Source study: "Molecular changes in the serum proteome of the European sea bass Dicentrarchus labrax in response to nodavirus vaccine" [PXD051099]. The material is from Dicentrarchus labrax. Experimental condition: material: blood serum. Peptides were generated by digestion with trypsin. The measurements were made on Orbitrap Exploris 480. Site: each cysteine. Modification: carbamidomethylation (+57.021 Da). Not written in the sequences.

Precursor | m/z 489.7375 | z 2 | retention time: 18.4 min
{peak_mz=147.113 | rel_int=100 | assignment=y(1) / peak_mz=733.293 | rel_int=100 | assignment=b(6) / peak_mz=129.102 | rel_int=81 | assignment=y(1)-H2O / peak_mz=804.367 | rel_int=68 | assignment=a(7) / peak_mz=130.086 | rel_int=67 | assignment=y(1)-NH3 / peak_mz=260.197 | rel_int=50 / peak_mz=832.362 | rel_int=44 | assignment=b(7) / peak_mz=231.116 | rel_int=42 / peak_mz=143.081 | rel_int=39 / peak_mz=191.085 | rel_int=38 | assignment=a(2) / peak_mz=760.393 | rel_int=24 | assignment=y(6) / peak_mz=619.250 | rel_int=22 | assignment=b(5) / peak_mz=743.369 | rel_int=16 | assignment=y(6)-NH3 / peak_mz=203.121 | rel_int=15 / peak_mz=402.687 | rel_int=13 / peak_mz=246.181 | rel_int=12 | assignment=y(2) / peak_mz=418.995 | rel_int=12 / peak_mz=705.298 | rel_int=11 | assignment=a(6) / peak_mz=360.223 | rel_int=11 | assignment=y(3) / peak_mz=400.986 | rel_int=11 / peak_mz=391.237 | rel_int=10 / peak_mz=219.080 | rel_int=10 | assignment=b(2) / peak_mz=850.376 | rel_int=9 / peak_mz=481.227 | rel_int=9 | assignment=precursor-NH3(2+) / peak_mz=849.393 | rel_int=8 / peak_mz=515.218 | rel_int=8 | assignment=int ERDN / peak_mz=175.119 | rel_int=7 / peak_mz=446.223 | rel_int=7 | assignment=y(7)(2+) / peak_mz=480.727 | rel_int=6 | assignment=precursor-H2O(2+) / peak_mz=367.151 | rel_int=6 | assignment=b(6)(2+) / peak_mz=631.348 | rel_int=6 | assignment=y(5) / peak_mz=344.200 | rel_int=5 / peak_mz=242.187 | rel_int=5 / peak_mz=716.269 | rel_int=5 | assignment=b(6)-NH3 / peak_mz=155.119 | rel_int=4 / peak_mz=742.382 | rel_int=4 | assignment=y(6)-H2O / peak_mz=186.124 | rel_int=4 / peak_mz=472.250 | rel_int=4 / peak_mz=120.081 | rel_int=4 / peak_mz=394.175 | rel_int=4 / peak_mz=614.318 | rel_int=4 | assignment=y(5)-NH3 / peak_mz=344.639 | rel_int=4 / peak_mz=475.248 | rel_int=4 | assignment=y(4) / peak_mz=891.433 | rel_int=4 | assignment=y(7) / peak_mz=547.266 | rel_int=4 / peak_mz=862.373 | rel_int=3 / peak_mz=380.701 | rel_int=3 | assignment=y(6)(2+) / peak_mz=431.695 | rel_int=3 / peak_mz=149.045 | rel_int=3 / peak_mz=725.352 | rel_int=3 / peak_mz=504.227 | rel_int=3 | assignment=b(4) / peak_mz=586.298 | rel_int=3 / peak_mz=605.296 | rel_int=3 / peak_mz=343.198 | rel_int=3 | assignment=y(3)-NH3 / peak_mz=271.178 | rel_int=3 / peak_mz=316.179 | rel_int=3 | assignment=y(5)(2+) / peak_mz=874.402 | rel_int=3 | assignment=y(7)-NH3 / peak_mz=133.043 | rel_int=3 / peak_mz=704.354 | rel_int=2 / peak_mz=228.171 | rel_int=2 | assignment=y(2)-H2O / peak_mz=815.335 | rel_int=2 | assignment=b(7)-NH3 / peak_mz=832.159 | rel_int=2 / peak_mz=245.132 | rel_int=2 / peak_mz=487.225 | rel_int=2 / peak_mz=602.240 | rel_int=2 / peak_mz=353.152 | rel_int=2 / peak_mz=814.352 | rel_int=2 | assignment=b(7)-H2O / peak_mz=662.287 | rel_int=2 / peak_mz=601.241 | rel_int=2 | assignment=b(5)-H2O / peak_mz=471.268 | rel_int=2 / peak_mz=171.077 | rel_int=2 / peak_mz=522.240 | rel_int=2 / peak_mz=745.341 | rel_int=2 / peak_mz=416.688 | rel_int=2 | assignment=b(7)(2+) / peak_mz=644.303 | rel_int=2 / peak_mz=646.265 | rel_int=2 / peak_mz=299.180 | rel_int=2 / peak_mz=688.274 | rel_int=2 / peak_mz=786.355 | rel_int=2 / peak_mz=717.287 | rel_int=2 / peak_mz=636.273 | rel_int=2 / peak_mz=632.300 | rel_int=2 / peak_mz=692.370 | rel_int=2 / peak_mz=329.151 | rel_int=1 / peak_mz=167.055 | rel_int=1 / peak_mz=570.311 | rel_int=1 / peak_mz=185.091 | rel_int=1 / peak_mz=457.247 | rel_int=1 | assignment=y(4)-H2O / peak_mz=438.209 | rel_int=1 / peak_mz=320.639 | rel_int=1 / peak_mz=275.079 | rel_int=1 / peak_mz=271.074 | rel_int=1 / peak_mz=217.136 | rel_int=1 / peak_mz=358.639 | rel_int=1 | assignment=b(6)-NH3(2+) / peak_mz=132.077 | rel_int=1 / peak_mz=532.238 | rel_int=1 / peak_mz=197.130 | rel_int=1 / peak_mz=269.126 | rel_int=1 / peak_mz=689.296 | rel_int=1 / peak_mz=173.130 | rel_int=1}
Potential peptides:
1) SMERDNVK, almost certain, 99%
Mods: none; Chemical formula: C38H67N13O15S; Theoretical neutral mass: 977.4600 Da; Error: +0.4 ppm; Intensity explained: 67%; Bonds covered: 7 of 7; Protein's organism: Dicentrarchus labrax; Cleavage: one end was not made by the enzyme; Order taken from the database: none